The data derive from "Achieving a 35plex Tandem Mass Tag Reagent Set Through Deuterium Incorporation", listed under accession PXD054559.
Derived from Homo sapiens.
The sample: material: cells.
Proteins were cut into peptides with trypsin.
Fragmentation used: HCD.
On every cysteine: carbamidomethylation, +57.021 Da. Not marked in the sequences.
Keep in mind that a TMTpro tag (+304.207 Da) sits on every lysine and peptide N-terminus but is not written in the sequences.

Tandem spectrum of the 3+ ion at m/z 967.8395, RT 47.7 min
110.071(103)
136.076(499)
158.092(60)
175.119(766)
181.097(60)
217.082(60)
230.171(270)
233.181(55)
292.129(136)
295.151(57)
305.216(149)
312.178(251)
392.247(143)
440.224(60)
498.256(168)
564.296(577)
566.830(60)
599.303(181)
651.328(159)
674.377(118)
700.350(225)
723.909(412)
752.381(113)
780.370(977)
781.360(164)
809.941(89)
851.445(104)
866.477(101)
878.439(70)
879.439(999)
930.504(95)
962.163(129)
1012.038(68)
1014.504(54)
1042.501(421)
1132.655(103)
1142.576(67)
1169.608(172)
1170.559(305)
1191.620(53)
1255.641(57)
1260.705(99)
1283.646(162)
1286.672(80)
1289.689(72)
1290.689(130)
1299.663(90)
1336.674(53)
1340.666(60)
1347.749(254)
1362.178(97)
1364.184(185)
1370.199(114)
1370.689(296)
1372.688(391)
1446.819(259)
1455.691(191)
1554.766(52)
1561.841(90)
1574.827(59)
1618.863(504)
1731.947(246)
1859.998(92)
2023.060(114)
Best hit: SGDSEVYQLGDVSQKTTWHR, 99%
Mods: only the fixed ones; Chemical formula: C114[13C]14H199N31[15N]4O41; Calculated mass: 2900.4914 Da; Share of listed intensity explained: 81%; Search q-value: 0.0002; Protein's organism: Homo sapiens; Precursor neutral mass: 2900.497 Da; Residues the ladder does not order: G2-D3
Explained peaks:
imm H	110.071
imm Y	136.076
y1-NH3	158.092
y1	175.119
int(SE)	217.082
int(YQ)	292.129
y2-NH3	295.151
cleaved tag	305.216
y2	312.178
b1	392.247
y3	498.256
b3	564.296
y6++	566.830
y4	599.303
b4	651.328
y8++	674.377
y5	700.350
y9++	723.909
b5	780.370
y11++	809.941
a6	851.445
y12++	866.477
b6	879.439
y13++	930.504
precursor-NH3+++	962.163
y14++	1012.038
a7	1014.504
b7	1042.501
y6	1132.655
y17++	1169.608
b8	1170.559
y19++	1255.641
y7	1260.705
b9	1283.646
b18-H2O++	1286.672
b10	1340.666
y8	1347.749
y9	1446.819
b11	1455.691
b12	1554.766
y10	1561.841
y11	1618.863
y12	1731.947
y13	1859.998
y14	2023.060